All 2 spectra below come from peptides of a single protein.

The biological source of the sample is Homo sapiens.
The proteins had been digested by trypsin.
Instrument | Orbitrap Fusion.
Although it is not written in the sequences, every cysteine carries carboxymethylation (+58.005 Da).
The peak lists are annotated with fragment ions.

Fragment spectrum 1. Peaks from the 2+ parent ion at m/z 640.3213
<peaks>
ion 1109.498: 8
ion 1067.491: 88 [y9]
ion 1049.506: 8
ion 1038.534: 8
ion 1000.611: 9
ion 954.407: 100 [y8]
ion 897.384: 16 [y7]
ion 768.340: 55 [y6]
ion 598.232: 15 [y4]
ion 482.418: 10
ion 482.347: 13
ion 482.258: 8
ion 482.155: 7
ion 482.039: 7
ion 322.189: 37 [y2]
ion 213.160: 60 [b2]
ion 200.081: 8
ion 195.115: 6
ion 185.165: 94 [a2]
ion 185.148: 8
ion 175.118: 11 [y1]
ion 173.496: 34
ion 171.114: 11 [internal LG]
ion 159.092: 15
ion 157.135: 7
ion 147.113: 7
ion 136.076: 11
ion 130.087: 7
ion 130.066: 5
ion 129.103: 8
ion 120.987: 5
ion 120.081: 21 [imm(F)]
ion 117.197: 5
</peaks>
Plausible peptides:
- LVLGEGLCDFR (0.99)

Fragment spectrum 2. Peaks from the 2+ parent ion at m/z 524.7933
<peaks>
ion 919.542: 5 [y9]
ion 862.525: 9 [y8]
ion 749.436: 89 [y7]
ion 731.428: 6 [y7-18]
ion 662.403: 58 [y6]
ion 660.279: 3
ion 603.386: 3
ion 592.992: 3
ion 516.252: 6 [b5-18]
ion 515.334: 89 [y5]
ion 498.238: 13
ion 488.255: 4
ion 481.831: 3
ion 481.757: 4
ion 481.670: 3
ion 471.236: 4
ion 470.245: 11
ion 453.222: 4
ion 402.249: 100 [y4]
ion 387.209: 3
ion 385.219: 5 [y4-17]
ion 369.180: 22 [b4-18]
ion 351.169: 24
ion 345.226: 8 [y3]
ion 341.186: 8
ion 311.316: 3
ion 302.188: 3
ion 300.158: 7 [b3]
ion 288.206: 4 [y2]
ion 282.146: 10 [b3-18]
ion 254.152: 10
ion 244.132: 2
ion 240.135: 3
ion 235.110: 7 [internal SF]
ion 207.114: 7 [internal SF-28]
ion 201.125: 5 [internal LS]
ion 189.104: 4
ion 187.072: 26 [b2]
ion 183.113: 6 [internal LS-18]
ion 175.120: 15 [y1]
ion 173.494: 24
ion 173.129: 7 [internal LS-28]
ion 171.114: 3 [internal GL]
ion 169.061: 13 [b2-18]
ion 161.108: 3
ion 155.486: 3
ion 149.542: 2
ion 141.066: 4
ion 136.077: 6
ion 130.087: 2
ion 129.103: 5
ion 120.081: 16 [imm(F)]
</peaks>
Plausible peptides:
- EGLSFLGGLR (0.99)

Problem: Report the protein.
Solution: Rab11 family-interacting protein 1 (RAB11FIP1, Q6WKZ4).

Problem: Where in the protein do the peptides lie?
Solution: EGLSFLGGLR (297-306), LVLGEGLCDFR (1021-1031).

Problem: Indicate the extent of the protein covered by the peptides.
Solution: 2%, that is 21 of 1283 residues.